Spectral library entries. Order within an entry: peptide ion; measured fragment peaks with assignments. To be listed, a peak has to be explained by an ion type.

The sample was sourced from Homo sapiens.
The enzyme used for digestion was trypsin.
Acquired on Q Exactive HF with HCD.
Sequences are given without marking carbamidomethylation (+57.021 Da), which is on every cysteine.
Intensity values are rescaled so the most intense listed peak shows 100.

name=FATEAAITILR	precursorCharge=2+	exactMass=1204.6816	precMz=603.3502
 m/z (Th) Abundance       ion
  757.495       100        y7
  191.118        79        a2
  686.457        73        y6
  219.113        69        b2
  987.586        67        y9
  502.336        51        y4
  615.420        45        y5
  886.537        42        y8
  231.098        36   int(TE)
  175.119        30        y1
  203.103        29 int(TE-CO)
  320.161        20        b3
  302.134        19  int(ATE)
  284.125        16 int(ATE-H2O)
  213.087        14 int(TE-H2O)
  302.152        12    b3-H2O
 1058.619        12       y10
  173.092        12   int(AT)
  373.171        12 int(ATEA)
  401.288        11        y3
  502.230         8    b5-H2O
  288.204         8        y2
  431.193         7    b4-H2O
  271.177         6    y2-NH3
  155.082         6 int(AT-H2O)
  868.524         4    y8-H2O
  158.093         4    y1-NH3
  201.088         4   int(EA)
  573.268         4    b6-H2O
  357.213         3 int(AAIT)
  969.570         3    y9-H2O
END
Estimated confidence: 0.99

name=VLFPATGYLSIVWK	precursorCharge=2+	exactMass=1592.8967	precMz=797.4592
 m/z (Th) Abundance       ion
  213.160       100        b2
  185.165        74        a2
 1234.687        48       y11
  169.097        34   int(PA)
  141.103        32 int(PA-CO)
 1066.595        29        y9
  965.548        17        y8
  147.113        16        y1
  333.193        16        y2
 1137.628        13       y10
  136.076        13 Y immonium
  159.092        12 W immonium
  908.523        12        y7
  245.129        12   int(FP)
  270.146        11  int(PAT)
  632.377         9        y5
  217.134         9 int(FP-CO)
  130.087         8    y1-NH3
  432.262         8        y3
  490.234         7 int(PATGY)
END
Estimated confidence: 0.99